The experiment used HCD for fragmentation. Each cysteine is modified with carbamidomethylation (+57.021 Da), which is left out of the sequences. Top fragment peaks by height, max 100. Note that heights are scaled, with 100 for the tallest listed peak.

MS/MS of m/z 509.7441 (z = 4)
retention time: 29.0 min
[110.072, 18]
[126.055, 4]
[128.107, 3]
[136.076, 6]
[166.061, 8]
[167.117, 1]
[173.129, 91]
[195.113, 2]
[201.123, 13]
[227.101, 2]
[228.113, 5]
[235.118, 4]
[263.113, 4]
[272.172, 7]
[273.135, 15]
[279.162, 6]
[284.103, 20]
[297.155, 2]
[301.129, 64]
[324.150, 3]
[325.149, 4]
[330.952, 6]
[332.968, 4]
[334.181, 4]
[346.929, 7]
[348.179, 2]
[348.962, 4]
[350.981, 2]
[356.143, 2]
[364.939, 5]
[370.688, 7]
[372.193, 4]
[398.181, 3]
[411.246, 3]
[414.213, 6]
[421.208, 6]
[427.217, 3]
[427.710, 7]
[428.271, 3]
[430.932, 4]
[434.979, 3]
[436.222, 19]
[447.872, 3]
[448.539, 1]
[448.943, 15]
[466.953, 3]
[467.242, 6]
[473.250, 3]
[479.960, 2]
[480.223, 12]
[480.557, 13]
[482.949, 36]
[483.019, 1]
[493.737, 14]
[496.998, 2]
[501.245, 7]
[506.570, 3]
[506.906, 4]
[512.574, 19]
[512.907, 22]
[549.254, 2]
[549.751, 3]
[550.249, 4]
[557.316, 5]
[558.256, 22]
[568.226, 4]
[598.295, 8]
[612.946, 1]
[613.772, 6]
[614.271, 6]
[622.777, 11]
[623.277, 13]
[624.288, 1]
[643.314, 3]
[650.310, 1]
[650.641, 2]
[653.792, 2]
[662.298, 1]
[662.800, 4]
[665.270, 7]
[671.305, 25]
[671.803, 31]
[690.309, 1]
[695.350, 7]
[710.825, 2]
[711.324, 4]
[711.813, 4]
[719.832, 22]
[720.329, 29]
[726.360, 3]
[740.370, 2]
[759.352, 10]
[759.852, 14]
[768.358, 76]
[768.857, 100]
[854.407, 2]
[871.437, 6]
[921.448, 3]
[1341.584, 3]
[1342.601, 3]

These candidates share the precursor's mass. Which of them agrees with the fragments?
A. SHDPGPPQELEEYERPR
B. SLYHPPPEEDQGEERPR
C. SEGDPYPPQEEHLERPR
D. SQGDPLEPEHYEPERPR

Which one? B, SLYHPPPEEDQGEERPR. Matching b and y ions: 5 for A, 23 for B, 5 for C and 8 for D.

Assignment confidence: very high, 99%
Interpreted peaks: 768.857 [y13^2+ iso1]; 173.129 [a2]; 768.358 [y13^2+]; 301.129 [YH internal]; 671.803 [y11^2+ iso1]; 720.329 [y12^2+ iso1]; 671.305 [y11^2+]; 512.907 [y13^3+ iso1]; 719.832 [y12^2+]; 558.256 [y9^2+]; 436.222 [y7^2+]; 512.574 [y13^3+]; 110.072 [immonium H]; 273.135 [YH-28 internal]; 759.852 [y13-18^2+ iso1]; 493.737 [y8^2+]; 623.277 [y10^2+ iso1]; 201.123 [b2]; 480.557 [y12^3+ iso1]; 480.223 [y12^3+]; 622.777 [y10^2+]; 759.352 [y13-18^2+]; 598.295 [b5]; 427.710 [y7-17^2+]; 695.350 [b6]; 272.172 [y2]; 501.245 [b4]; 136.076 [immonium Y]; 421.208 [PPPE internal]; 614.271 [y10-17^2+]; 613.772 [y10-18^2+]; 871.437 [y7]; 414.213 [LYH internal]; 279.162 [y4^2+]; 557.316 [y4]; 235.118 [HP internal]; 711.324 [y12-17^2+]; 568.226 [PPEED internal]; 372.193 [y6^2+]; 550.249 [PPPEE internal]; 921.448 [b8]; 427.217 [y7-18^2+]; 411.246 [y3-17]; 726.360 [y6-17]; 398.181 [YHP internal]; 428.271 [y3]; 473.250 [a4]; 447.872 [y11^3+]; 710.825 [y12-18^2+]; 854.407 [y7-17]; 348.179 [b6^2+]; 650.641 [y16^3+ iso1]; 549.254 [y9-18^2+]; 227.101 [PE internal]; 195.113 [PP internal]; 356.143 [PEE internal]; 167.117 [PP-28 internal]; 662.298 [y11-18^2+]; 650.310 [y16^3+]